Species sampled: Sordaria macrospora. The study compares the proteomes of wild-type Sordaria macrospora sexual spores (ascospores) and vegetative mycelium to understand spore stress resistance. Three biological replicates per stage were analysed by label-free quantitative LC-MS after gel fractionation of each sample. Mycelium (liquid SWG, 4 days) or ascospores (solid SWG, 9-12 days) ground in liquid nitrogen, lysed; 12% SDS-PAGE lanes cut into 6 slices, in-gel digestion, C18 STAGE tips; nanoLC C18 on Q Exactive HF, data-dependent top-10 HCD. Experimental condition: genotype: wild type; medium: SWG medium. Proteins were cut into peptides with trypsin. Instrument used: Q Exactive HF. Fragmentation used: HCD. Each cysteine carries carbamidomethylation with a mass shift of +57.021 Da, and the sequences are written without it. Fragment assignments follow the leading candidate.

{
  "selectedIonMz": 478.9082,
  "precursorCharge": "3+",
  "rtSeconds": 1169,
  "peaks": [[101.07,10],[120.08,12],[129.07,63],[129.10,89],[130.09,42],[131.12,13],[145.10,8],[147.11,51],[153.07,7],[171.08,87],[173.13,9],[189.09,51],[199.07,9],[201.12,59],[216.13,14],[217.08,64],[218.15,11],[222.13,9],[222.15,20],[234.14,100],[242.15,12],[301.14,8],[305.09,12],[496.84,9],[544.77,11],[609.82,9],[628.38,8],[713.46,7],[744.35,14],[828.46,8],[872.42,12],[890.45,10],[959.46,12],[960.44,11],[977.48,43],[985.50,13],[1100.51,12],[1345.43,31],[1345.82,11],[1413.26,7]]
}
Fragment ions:
y1 +K 147.11
y2 +S 234.14
y7 890.45
y8 +S 977.48
y10^2+ +LQ 609.82
b2 +TD 217.08
y1-18 129.10
y1-17 130.09
y2-18 216.13
y8-18 959.46
y9-17^2+ 544.77
b2-18 199.07
a2 189.09
int. SL-28 173.13
int. SL 201.12
int. LQ 242.15
imm(Q) 101.07
Sequences that fit:
1. TDLQSLREEESK (prob. 90%)
Modifications: none
Molecular formula: C58H99N17O25
Explained intensity: 60%
Bond coverage: 5 of 11
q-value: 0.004
Protein: TATA-binding protein interacting (TIP20) domain-containing protein (SMACR_07972, A0A8S8ZMD9)
Protein positions: 1332-1343
Neutral mass: 1433.703 Da
Order not shown by the fragments: T1-D2, L3-Q4, L6-E10